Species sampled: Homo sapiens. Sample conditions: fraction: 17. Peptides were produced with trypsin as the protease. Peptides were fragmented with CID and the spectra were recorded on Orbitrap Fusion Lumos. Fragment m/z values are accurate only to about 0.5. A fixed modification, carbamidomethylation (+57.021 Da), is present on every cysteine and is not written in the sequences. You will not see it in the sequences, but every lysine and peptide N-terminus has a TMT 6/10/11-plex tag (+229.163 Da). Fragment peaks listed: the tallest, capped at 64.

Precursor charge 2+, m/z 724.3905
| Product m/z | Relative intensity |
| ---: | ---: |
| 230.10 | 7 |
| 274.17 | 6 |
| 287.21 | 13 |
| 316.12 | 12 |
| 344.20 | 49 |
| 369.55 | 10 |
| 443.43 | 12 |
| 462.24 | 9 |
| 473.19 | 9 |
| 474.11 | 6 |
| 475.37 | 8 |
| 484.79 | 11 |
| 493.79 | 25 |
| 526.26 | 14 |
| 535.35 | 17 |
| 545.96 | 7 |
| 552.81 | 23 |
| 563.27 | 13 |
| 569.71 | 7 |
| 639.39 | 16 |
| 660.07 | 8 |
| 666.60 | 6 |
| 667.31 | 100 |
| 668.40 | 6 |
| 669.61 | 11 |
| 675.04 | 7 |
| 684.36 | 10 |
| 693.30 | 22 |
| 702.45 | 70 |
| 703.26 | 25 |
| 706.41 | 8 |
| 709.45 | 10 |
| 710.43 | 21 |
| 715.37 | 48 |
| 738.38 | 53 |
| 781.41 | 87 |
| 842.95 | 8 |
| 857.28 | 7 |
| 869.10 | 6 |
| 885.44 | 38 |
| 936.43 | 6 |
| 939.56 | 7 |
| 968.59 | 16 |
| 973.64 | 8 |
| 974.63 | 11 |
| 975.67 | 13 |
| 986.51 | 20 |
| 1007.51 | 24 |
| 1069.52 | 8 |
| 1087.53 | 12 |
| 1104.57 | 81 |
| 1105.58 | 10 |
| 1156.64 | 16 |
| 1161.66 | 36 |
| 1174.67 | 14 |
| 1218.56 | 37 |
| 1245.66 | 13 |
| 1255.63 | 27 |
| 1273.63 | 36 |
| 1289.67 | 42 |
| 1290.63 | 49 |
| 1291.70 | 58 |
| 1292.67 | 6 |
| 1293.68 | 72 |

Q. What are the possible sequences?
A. GGPPEAFTTSVR
Match probability: 0.99

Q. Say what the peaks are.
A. 667.31 = b5, 781.41 = y7, 1104.57 = y10, 738.38 = b6, 344.20 = b2, 715.37 = precursor-18^2, 885.44 = b7, 1161.66 = y11, 1273.63 = b11, 1255.63 = b11-18, 1007.51 = y9, 552.81 = y10^2, 693.30 = y6-17, 710.43 = y6, 986.51 = b8, 968.59 = b8-18, 1156.64 = b10-18, 639.39 = a5, 1174.67 = b10, 1245.66 = a11, 287.21 = b1, 563.27 = y5, 316.12 = a2, 1087.53 = b9, 1105.58 = y10 13C, 462.24 = y4, 1069.52 = b9-18, 668.40 = b5 13C, 274.17 = y2

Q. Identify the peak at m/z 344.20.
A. m/z 344.20 is assigned as b2, that is, the first 2 residues (GG), charge 1+.

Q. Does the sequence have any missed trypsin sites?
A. None were missed.

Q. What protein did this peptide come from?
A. Telomerase reverse transcriptase (TERT, O14746), residues 109 to 120.